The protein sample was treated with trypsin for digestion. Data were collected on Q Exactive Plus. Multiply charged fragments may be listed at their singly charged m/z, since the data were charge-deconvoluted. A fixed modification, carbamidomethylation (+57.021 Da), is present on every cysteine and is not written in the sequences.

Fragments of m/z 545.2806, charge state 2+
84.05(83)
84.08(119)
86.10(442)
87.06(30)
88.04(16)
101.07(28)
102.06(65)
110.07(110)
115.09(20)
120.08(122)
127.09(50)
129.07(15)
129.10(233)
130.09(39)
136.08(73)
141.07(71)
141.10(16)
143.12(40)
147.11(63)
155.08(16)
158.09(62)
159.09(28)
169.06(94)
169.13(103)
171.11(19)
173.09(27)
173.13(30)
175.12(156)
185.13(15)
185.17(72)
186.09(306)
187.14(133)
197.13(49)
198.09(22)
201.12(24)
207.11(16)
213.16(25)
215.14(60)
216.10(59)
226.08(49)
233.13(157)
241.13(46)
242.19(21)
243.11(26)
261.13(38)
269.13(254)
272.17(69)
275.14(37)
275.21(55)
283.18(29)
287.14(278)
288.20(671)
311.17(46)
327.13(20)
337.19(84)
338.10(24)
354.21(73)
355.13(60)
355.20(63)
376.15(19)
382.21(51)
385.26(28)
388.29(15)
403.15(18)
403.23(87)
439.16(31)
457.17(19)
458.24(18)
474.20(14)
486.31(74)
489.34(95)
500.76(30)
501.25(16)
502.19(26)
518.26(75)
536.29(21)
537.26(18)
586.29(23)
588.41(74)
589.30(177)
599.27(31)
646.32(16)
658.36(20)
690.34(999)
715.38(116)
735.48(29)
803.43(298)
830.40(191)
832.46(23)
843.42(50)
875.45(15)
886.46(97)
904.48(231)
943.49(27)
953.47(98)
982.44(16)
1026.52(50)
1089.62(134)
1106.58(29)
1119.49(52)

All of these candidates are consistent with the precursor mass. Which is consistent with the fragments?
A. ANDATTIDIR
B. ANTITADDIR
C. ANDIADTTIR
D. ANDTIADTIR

B, i.e. ANTITADDIR.

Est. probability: 0.99
Fragment matches: y6+ = 690.34, y2+ = 288.20, immonium L/I = 86.10, b2+ = 186.09, y7+ = 803.43, b3+ = 287.14, b3-H2O+ = 269.13, y8+ = 904.48, y5+ = 589.30, y1+ = 175.12, TI-CO internal = 187.14, y8-H2O+ = 886.46, b2-NH3+ = 169.06, y3+ = 403.23, y4+ = 518.26, a2+ = 158.09, TI internal = 215.14, NT internal = 216.10, b4-H2O+ = 382.21, TI-H2O internal = 197.13, y9-H2O++ = 500.76, immonium N = 87.06, TA internal = 173.09, NT-H2O internal = 198.09, TADD internal = 403.15, TA-H2O internal = 155.08, immonium D = 88.04, y9-NH3++ = 501.25